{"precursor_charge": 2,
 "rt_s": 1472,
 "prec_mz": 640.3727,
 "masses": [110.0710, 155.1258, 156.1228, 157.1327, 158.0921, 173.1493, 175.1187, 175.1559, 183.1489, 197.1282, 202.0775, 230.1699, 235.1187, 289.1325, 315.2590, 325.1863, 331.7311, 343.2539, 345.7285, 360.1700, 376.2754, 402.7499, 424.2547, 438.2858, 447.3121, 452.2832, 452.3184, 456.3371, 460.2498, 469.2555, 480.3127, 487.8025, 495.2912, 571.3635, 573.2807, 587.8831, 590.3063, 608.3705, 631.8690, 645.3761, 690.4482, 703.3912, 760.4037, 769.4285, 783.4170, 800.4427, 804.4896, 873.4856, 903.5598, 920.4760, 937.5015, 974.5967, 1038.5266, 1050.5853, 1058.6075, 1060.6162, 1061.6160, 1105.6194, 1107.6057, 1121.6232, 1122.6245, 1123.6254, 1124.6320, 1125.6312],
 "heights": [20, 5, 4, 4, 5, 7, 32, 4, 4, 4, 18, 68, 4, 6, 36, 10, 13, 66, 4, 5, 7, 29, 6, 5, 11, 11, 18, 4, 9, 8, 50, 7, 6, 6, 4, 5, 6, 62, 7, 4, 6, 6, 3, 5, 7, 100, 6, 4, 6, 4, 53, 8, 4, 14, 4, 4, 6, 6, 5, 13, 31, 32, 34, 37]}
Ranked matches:
* (+229.16)-IHPINVAMR | 0.45
* (+229.16)-LHPINVAMR | 0.45
Leucine and isoleucine cannot be told apart here.
Observed mass: 1278.731 Da
Assignments (top candidate):
H immonium	110.0710
y1-NH3	158.0921
y1	175.1187
tag ion	230.1699
HP internal	235.1187
y2-NH3	289.1325
a1	315.2590
PIN internal	325.1863
b1	343.2539
b4++	345.7285
y3-NH3	360.1700
b5++	402.7499
PINV internal	424.2547
b6++	452.2832
a2	452.3184
y8++	469.2555
b2	480.3127
b7++	487.8025
PINVA internal	495.2912
y5-NH3	573.2807
y5	590.3063
p-NH3++	631.8690
b4	690.4482
y6	703.3912
y7-NH3	783.4170
y7	800.4427
b5	804.4896
b6	903.5598
y8-NH3	920.4760
y8	937.5015
b7	974.5967

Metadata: The sample analysed here came from Chryseobacterium sp. P567. Conditions of this sample: strain: WX1; material: cells; time: 24 h; medium: doxycycline degradation medium. Enzyme: trypsin. The instrument was Orbitrap Exploris 480, and the fragmentation method was HCD.